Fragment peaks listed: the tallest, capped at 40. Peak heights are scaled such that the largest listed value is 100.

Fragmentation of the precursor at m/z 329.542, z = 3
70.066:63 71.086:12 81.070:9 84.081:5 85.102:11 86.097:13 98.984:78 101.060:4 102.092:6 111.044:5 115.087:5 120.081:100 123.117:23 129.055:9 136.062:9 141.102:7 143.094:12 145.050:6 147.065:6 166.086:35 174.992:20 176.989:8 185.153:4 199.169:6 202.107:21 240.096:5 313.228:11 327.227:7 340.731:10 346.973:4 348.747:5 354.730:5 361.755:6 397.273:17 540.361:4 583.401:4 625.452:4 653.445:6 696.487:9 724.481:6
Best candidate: AARKLLPAF - 90%
Mods: none; Elemental formula: C47H79N13O10; Explained intensity: 42%; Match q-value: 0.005
Peak identities: 166.086: y1, 540.361: b5, 653.445: b6, 327.227: b6^2+, 115.087: a2, 625.452: a6, 70.066: P immonium, 84.081: K-NH3 immonium, 86.097: L/I immonium, 120.081: F immonium

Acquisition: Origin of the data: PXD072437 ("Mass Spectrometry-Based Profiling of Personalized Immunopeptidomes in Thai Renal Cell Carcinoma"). This one is from Homo sapiens. Sample details: material: kidney tumour tissue; clinical group: renal cell carcinoma; extract: HLA class I immunopeptides (W6/32 immunoprecipitation); fraction: 4. The workflow contained no protease digestion step. The instrument was Q Exactive HF.